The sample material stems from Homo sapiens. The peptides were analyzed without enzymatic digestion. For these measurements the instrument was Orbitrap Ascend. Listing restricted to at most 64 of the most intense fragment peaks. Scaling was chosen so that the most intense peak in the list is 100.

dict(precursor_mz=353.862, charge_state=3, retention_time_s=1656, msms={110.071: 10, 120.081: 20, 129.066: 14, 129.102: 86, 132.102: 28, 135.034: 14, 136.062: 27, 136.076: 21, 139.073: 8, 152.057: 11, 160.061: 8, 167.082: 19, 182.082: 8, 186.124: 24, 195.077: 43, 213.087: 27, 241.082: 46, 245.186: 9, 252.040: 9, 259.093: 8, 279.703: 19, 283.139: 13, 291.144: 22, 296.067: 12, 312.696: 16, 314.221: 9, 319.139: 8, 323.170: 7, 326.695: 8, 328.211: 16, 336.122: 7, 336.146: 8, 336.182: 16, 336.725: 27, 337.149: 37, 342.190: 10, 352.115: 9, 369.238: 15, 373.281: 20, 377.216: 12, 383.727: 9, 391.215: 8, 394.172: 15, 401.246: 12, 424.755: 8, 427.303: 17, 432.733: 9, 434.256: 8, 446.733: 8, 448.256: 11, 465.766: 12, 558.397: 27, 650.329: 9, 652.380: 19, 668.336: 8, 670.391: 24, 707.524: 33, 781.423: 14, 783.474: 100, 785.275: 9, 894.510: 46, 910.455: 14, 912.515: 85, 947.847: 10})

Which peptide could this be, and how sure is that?
EEENGKKLI
Confidence: firm
Other possibilities: none close

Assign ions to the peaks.
y1 at 132.102, b2-H2O at 241.082, y2 at 245.186, b2 at 259.093, y5²⁺ at 279.703, internal GKK at 314.221, y6-NH3²⁺ at 328.211, y6²⁺ at 336.725, y3 at 373.281, y7²⁺ at 401.246, internal GKKL at 427.303, y8²⁺ at 465.766, y5 at 558.397, y7-H2O at 783.474, b8-H2O at 910.455, y8-H2O at 912.515

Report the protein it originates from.
Pyridoxal-dependent decarboxylase domain-containing protein 1 (PDXDC1, Q6P996), residues 35 to 43; the same sequence is also encoded elsewhere (other genes: 1).